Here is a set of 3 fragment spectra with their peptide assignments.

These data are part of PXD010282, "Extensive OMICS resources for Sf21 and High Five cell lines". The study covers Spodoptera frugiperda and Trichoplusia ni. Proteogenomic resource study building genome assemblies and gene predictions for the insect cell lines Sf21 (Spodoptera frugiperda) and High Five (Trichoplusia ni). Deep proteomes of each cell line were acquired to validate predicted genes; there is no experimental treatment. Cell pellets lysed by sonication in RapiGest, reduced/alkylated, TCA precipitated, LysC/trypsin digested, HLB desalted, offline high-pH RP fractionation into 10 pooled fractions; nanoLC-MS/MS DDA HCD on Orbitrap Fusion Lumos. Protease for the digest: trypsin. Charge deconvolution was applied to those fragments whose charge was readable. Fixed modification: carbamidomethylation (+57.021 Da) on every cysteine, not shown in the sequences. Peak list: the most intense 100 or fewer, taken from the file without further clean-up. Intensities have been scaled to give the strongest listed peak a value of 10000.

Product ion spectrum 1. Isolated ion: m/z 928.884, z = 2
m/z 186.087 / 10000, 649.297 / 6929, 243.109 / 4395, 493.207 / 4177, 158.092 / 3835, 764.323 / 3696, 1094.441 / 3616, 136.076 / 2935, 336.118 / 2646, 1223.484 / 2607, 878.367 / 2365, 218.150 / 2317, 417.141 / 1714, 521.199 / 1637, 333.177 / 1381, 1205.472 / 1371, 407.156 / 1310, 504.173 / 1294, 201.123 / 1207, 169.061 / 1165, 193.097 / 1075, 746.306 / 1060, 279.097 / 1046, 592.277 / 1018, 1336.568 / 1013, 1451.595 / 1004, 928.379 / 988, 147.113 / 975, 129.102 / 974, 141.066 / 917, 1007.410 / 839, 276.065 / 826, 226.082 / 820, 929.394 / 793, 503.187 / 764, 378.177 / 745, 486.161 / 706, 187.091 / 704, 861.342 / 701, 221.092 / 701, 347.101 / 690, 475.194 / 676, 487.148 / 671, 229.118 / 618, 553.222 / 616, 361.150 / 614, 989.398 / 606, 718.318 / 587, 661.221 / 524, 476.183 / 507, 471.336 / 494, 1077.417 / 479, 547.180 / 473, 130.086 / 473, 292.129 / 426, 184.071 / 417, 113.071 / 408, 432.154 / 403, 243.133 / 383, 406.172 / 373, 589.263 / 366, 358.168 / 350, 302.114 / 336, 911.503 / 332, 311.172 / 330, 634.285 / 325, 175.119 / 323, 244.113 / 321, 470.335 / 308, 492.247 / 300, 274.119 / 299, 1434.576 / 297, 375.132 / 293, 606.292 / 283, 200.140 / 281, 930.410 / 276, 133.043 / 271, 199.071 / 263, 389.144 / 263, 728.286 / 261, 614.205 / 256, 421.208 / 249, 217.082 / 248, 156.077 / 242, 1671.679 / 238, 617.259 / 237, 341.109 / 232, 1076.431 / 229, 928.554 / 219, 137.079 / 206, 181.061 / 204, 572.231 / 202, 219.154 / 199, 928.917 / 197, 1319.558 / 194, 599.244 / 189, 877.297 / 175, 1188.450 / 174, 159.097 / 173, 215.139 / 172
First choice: NAGYDIESENN(+0.98)GVCDAK
Match probability: 99%
Could also be: none
Annotated peaks:
* 129.102 = y(1)-H2O
* 130.086 = y(1)-NH3
* 133.043 = immonium C(cam)
* 136.076 = immonium Y
* 137.079 = immonium Y 13C
* 147.113 = y(1)
* 158.092 = a(2)
* 159.097 = a(2) 13C
* 169.061 = b(2)-NH3
* 186.087 = b(2)
* 187.091 = b(2) 13C
* 193.097 = int. GY-CO
* 199.071 = int. ES-H2O
* 200.140 = y(2)-H2O
* 201.123 = y(2)-NH3
* 215.139 = int. IE-CO
* 217.082 = int. ES
* 218.150 = y(2)
* 219.154 = y(2) 13C
* 221.092 = int. GY
* 226.082 = b(3)-NH3
* 229.118 = int. DI
* 243.109 = b(3)
* 243.133 = int. IE
* 244.113 = b(3) 13C
* 276.065 = int. CD
* 279.097 = int. YD
* 292.129 = int. AGY
* 333.177 = y(3)
* 336.118 = int. GYD
* 347.101 = int. CDA
* 375.132 = int. VCD
* 378.177 = a(4)
* 389.144 = b(4)-NH3
* 406.172 = b(4)
* 407.156 = int. AGYD
* 432.154 = int. N(+0.98)GVC
* 475.194 = y(4)-H2O
* 476.183 = y(4)-NH3
* 493.207 = y(4)
* 503.187 = b(5)-H2O
* 504.173 = b(5)-NH3
* 521.199 = b(5)
* 592.277 = y(5)
* 606.292 = a(6)
* 617.259 = b(6)-NH3
* 634.285 = b(6)
* 649.297 = y(6)
* 746.306 = b(7)-NH3
* 764.323 = y(7)
* 861.342 = y(8)-NH3
* 878.367 = y(8)
* 989.398 = y(9)-H2O
* 1007.410 = y(9)
* 1077.417 = y(10)-NH3
* 1094.441 = y(10)
* 1205.472 = y(11)-H2O
* 1223.484 = y(11)
* 1336.568 = y(12)
* 1434.576 = y(13)-NH3
* 1451.595 = y(13)
* 1671.679 = y(15)

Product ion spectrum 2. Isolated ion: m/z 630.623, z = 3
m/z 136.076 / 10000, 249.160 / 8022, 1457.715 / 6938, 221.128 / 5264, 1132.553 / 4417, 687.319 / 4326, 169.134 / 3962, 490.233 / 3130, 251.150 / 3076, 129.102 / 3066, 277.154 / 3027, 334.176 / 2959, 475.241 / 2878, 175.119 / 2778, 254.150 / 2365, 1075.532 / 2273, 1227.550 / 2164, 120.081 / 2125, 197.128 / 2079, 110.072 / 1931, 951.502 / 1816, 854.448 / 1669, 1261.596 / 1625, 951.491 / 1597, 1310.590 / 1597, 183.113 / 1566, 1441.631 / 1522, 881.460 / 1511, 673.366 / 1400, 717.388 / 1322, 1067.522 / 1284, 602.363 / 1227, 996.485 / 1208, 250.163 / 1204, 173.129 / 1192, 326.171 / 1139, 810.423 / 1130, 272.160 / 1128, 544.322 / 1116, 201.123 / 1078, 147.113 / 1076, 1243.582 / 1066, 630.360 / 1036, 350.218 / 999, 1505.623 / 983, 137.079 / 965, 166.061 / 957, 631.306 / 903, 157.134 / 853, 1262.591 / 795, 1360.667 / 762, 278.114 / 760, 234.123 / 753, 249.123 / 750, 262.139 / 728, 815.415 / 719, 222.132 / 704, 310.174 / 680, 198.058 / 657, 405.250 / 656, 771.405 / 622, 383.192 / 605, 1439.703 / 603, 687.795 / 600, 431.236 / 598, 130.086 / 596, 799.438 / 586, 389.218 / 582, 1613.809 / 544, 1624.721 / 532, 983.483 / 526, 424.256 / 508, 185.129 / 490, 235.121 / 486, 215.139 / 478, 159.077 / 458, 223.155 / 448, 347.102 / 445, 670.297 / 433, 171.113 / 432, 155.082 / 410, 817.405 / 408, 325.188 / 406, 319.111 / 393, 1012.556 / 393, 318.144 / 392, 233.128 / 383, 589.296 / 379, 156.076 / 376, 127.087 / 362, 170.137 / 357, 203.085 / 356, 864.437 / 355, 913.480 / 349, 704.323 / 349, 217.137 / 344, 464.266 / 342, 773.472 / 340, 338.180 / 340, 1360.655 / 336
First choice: LSALMM(+15.99)CADAHELQQR
Match probability: 85%
Could also be: none
Annotated peaks:
* 110.072 = immonium H
* 173.129 = a(2)
* 175.119 = y(1)
* 183.113 = b(2)-H2O
* 201.123 = b(2)
* 254.150 = b(3)-H2O
* 272.160 = b(3)
* 347.102 = int. CAD
* 431.236 = y(3)
* 490.233 = y(8)-NH3^2
* 544.322 = y(4)
* 673.366 = y(5)
* 687.795 = y(11)^2
* 810.423 = y(6)
* 864.437 = y(7)-NH3
* 881.460 = y(7)
* 996.485 = y(8)
* 1067.522 = y(9)
* 1227.550 = y(10)
* 1310.590 = y(11)-CH4SO
* 1441.631 = b(13)-H2O
* 1505.623 = y(12)

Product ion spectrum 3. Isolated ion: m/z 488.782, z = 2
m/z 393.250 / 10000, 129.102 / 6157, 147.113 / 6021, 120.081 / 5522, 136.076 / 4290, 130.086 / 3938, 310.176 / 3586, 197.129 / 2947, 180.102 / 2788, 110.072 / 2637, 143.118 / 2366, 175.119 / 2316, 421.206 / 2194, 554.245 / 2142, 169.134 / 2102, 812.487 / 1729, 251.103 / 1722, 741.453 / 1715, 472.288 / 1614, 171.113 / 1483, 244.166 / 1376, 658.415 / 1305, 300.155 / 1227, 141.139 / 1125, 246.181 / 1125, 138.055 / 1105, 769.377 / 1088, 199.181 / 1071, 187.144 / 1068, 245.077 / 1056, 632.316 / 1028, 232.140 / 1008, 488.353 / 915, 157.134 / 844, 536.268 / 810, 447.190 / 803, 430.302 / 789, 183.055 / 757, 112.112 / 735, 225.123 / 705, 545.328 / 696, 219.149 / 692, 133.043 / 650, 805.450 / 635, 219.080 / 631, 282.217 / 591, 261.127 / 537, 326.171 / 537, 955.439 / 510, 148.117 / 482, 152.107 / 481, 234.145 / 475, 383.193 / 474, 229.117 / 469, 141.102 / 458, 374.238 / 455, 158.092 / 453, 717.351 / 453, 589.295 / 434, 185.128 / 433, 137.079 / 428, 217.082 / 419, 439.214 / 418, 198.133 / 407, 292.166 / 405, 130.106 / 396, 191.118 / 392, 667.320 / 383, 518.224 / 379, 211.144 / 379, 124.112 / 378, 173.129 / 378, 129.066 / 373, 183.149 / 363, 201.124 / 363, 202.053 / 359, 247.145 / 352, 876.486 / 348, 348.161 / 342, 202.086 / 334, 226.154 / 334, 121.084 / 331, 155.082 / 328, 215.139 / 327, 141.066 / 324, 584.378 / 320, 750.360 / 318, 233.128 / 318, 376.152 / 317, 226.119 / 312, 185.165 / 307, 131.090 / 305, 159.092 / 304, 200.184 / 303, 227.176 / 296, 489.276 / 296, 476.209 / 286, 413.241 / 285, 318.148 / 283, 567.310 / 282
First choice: VAM(+15.99)LDAIVK selected as M+1
Match probability: 99%
Could also be: none
Annotated peaks:
* 129.102 = y(1)-H2O
* 130.086 = y(1)-NH3
* 130.106 = y(1)-H2O 13C
* 131.090 = y(1)-NH3 13C
* 143.118 = a(2)
* 147.113 = y(1)
* 148.117 = y(1) 13C
* 171.113 = b(2)
* 246.181 = y(2)
* 318.148 = b(3)
* 430.302 = y(4)
* 545.328 = y(5)
* 658.415 = y(6)
* 741.453 = y(7)-CH4SO
* 805.450 = y(7)
* 812.487 = y(8)-CH4SO
* 876.486 = y(8)